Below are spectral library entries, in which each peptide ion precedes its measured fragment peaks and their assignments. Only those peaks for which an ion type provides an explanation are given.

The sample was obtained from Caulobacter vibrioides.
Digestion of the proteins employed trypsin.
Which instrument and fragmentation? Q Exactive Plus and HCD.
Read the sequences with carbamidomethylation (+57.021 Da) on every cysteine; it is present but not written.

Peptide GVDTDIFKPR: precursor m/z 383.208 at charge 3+
<pre>
  129.102 [100%] (a2)
  86.097 [52%] (imm L/I)
  547.335 [28%] (y4)
  272.172 [12%] (y2)
  332.108 [12%] (DTD internal)
  189.087 [12%] (DT-CO internal)
  775.444 [11%] (y6)
  157.097 [10%] (b2)
  199.071 [9%] (DT-H2O internal)
  314.098 [9%] (DTD-H2O internal)
  660.417 [8%] (y5)
  400.266 [8%] (y3)
  84.081 [7%] (imm K-NH3)
  120.081 [7%] (imm F)
  496.263 [7%] (y8++)
  388.225 [6%] (y6++)
  217.082 [6%] (DT internal)
  175.119 [5%] (y1)
  438.749 [5%] (y7++)
  330.714 [3%] (y5++)
  244.129 [3%] (a3)
  255.145 [2%] (y2-NH3)
  88.040 [2%] (imm D)
  276.170 [2%] (FK internal)
</pre>
Est. probability: 99%

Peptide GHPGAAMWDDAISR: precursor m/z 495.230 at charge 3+
<pre>
  159.092 [100%] (imm W)
  262.150 [73%] (y2)
  175.119 [70%] (y1)
  561.299 [45%] (y5)
  622.273 [36%] (b7)
  676.324 [34%] (y6)
  446.274 [31%] (y4)
  491.232 [28%] (b6)
  297.155 [27%] (PGAA internal)
  375.236 [27%] (y3)
  195.088 [27%] (b2)
  104.053 [23%] (imm M)
  402.181 [17%] (b5-H2O)
  226.118 [16%] (PGA internal)
  245.125 [16%] (y2-NH3)
  110.072 [16%] (imm H)
</pre>
Est. probability: 99%

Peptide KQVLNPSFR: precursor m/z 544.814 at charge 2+
<pre>
  84.081 [100%] (imm K-NH3)
  832.466 [60%] (y7)
  733.397 [37%] (y6)
  960.524 [35%] (y8)
  506.272 [23%] (y4)
  240.134 [23%] (b2-NH3)
  620.315 [22%] (y5)
  175.119 [19%] (y1)
  239.150 [16%] (b2-H2O)
  86.097 [15%] (imm L/I)
  101.108 [13%] (a1)
  101.071 [12%] (imm Q)
  489.247 [8%] (y4-NH3)
  943.500 [7%] (y8-NH3)
  356.228 [7%] (b3)
  257.160 [6%] (b2)
  228.134 [6%] (QV internal)
  84.045 [6%] (imm Q-NH3)
  339.202 [6%] (b3-NH3)
  200.139 [5%] (QV-CO internal)
  471.759 [5%] (y8-H2O++)
  603.287 [4%] (y5-NH3)
  120.081 [4%] (imm F)
  536.303 [2%] (precursor-NH3++)
  158.092 [2%] (y1-NH3)
  338.219 [2%] (b3-H2O)
</pre>
Est. probability: 99%